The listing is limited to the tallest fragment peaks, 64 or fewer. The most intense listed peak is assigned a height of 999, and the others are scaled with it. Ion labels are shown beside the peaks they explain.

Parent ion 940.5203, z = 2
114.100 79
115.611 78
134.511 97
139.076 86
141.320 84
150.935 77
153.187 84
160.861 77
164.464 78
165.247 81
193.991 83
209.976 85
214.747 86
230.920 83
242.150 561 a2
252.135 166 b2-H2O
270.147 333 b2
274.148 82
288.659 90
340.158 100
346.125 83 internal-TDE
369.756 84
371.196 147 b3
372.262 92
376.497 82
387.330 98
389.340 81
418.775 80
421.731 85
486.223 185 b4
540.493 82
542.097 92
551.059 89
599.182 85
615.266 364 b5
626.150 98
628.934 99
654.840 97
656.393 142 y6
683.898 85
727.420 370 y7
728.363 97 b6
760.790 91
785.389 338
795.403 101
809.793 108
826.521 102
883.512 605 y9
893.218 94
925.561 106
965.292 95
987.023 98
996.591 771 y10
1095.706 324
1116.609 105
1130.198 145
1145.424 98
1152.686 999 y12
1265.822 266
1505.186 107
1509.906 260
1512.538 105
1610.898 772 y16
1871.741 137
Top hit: [Acetyl]-NITDELGVLGVAGPQARK - secure
PTMs: acetylation on the N-terminus
Calculated mass: 1879.0163 Da
Mass error: +5.2 ppm
Matched intensity: 51%
Backbone bonds with an ion: 9 of 17
Taxon: Homo sapiens

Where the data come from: Sample from Homo sapiens. Peptides were produced with trypsin as the protease. Fragmented by HCD.